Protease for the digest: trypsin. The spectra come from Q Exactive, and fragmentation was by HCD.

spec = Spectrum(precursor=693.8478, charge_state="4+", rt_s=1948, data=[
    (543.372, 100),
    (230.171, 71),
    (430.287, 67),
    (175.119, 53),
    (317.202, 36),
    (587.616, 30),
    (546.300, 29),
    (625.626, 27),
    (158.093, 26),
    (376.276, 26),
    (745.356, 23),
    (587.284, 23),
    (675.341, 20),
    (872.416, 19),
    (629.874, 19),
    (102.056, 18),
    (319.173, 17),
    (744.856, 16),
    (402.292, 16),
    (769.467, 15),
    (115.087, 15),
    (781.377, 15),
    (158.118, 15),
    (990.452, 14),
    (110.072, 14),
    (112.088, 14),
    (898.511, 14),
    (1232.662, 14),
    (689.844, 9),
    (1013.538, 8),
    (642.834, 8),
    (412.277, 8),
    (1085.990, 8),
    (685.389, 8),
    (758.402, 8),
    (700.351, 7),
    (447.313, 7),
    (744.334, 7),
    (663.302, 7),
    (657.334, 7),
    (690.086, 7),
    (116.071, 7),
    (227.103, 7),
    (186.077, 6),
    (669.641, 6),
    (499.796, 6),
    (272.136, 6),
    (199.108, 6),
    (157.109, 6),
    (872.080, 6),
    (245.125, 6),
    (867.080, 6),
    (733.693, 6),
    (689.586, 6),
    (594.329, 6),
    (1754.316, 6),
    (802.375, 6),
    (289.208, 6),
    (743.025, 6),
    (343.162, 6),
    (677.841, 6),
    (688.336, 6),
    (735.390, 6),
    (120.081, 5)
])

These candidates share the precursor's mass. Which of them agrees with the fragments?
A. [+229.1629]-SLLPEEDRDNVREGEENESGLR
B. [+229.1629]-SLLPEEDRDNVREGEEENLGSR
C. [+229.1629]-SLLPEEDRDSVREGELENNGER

Answer: B

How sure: firm
Ion assignments:
immonium E: 102.056
immonium R-NH3: 112.088
y1-H2O: 157.109
y1-NH3: 158.093
y1: 175.119
int PE-CO: 199.108
int PE: 227.103
intact tag: 230.171
y2-NH3: 245.125
int DR: 272.136
a1: 289.208
b1: 317.202
y3: 319.173
a2: 402.292
b2-H2O: 412.277
b2: 430.287
b3: 543.372
y5: 546.300
y15³⁺: 587.284
y15³⁺ iso1: 587.616
y16³⁺: 625.626
b9²⁺: 642.834
y6-H2O: 657.334
y6: 675.341
parent-NH3⁴⁺: 689.586
b17³⁺: 743.025
y13²⁺: 744.856
y13²⁺ iso1: 745.356
b5: 769.467
y14²⁺: 802.375
b6: 898.511
y9: 990.452
b7: 1013.538